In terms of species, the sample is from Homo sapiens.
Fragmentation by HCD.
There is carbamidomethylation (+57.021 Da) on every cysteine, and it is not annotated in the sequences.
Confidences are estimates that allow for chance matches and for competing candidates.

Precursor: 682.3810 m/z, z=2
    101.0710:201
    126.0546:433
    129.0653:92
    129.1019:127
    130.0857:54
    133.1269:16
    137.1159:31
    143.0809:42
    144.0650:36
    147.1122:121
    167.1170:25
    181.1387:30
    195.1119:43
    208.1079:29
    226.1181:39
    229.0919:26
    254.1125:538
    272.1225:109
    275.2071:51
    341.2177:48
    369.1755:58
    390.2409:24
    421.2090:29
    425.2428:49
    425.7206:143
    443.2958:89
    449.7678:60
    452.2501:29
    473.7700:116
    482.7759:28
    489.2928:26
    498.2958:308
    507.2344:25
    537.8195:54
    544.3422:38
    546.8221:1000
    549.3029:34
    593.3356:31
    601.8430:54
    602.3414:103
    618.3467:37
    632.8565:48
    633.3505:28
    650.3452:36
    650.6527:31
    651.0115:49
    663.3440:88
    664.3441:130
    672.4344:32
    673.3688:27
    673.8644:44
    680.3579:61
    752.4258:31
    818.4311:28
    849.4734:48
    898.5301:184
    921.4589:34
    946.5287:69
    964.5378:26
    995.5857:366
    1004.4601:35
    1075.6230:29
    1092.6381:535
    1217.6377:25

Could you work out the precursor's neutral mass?
Neutral mass = 2 × (m/z − 1.00728) = 1362.747 Da.

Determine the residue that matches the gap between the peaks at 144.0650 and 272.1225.
The residue matching the gap of 128.0575 is glutamine (Q), residue mass 128.0586.

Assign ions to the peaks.
147.1122 [y1 +K], 275.2071 [y2 +K], 443.2958 [y4 +PA], 544.3422 [y5 +T], 672.4344 [y6 +K], 898.5301 [y8 +PE], 449.7678 [y8++], 995.5857 [y9 +P], 498.2958 [y9++], 1092.6381 [y10 +P], 546.8221 [y10++], 144.0650 [b1 +[+42.0106]-T], 272.1225 [b2 +Q], 369.1755 [b3 +P], 921.4589 [b8], 1217.6377 [b11 +PAK], 129.1019 [y1-H2O], 130.0857 [y1-NH3], 489.2928 [y9-H2O++], 537.8195 [y10-H2O++], 601.8430 [y11-H2O++], 602.3414 [y11-NH3++], 254.1125 [b2-H2O], 673.3688 [precursor-H2O++], 673.8644 [precursor-NH3++], 167.1170 [internal PP-CO], 195.1119 [internal PP], 226.1181 [internal QP], 421.2090 [internal PPPE], 452.2501 [internal PPEK], 549.3029 [internal PPPEK], 650.3452 [internal PPPEKT], 101.0710 [imm Q]

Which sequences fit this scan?
[+42.0106]-TQPPPEKTPAKK - 99%

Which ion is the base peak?
The ion y10++ accounts for m/z 546.8221: the last 10 residues (PPPEKTPAKK), charge 2+.

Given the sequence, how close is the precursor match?
theoretical_mz=682.3826; error=-2.4 ppm.

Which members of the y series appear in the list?
y1, y2, y4, y5, y6, y8, y9 and y10.